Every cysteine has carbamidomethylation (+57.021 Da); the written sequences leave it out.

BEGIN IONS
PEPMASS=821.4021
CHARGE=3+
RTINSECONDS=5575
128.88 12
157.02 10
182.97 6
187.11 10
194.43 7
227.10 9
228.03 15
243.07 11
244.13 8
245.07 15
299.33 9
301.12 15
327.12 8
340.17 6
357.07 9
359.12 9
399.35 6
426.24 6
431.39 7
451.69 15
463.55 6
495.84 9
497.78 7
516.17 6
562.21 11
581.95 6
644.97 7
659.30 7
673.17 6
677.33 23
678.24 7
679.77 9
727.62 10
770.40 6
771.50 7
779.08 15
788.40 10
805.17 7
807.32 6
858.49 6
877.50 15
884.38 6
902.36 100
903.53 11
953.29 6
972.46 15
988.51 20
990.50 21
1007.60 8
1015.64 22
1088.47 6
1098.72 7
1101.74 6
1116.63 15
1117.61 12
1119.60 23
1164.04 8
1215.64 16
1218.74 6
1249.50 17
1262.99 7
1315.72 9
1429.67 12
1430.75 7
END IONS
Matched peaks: -
Candidates, best first: not identified

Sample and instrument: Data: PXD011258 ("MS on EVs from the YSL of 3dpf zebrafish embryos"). The analysed material came from Danio rerio. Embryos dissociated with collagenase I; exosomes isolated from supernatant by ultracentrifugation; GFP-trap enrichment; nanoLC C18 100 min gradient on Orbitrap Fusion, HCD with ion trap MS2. enzyme=trypsin. How were the spectra acquired? On LTQ Orbitrap, using HCD. Fragment tolerance: 0.5 m/z.